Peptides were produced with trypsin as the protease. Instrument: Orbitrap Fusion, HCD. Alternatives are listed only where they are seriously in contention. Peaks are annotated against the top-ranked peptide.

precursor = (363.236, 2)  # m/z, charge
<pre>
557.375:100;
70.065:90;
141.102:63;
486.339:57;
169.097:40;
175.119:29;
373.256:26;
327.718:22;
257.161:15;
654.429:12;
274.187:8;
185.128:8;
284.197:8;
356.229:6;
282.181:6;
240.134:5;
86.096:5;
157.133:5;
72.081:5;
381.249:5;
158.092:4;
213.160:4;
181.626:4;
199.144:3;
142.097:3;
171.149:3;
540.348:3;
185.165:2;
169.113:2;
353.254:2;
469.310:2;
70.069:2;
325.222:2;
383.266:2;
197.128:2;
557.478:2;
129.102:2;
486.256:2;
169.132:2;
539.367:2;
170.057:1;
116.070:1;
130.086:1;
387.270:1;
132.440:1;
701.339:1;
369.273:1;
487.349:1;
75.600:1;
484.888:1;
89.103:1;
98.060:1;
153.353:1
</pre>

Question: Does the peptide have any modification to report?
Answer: Negative.

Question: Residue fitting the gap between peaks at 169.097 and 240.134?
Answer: The peaks are 71.037 apart, matching alanine (A) with residue mass 71.037.

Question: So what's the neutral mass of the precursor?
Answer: In daltons, 724.457, from (m/z − 1.00728) × 2.

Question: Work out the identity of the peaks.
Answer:
y1 175.119
y2 274.187
y3 373.256
y4 486.339
y5 557.375
y6 654.429
y6²⁺ 327.718
b2 169.097
b3 240.134
y1-NH3 158.092
y2-NH3 257.161
y3-NH3 356.229
y4-NH3 469.310
y5-NH3 540.348
a2 141.102
int AL-CO 157.133
int VV-CO 171.149
int AL 185.128
int LV-CO 185.165
int VV 199.144
int LV 213.160
int PAL 282.181
int ALV 284.197
int PALV 381.249
int ALVV 383.266
imm P 70.065
imm V 72.081
imm L/I 86.096

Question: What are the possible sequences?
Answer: APALVVR (99%)

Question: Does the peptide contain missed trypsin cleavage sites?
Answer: No, none.

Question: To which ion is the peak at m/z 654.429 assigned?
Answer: At m/z 654.429 the ion is y6, which denotes the last 6 residues (PALVVR), charge 1+.